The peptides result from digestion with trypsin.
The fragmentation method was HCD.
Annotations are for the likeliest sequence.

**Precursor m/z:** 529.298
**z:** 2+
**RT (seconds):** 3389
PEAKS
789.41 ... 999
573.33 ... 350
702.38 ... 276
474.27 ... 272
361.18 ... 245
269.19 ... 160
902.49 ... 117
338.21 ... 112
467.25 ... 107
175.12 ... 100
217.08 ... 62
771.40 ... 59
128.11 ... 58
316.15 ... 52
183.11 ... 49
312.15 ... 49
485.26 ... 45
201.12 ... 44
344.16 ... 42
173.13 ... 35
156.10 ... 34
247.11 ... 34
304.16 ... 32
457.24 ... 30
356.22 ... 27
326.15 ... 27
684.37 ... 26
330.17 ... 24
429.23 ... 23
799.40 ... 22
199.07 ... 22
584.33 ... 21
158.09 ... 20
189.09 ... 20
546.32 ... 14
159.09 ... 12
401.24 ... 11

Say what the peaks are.
175.12 [y(1) +R]; 304.16 [y(2) +E]; 361.18 [y(3) +G]; 474.27 [y(4) +I]; 573.33 [y(5) +V]; 702.38 [y(6) +E]; 789.41 [y(7) +S]; 902.49 [y(8) +I]; 156.10 [b(1) +(ac)-L]; 269.19 [b(2) +I]; 356.22 [b(3) +S]; 485.26 [b(4) +E]; 584.33 [b(5) +V]; 158.09 [y(1)-NH3]; 344.16 [y(3)-NH3]; 457.24 [y(4)-NH3]; 684.37 [y(6)-H2O]; 771.40 [y(7)-H2O]; 338.21 [b(3)-H2O]; 467.25 [b(4)-H2O]; 128.11 [a(1)]; 173.13 [internal IS-CO]; 183.11 [internal IS-H2O]; 189.09 [internal SE-CO]; 199.07 [internal SE-H2O]; 201.12 [internal IS]; 217.08 [internal SE]; 312.15 [internal ISE-H2O]; 316.15 [internal SEV]; 330.17 [internal ISE]; 429.23 [internal ISEV]

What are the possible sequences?
1. (ac)-LISEVIGER	99%

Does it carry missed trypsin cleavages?
The peptide contains none.

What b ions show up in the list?
b1, b2, b3, b4 and b5.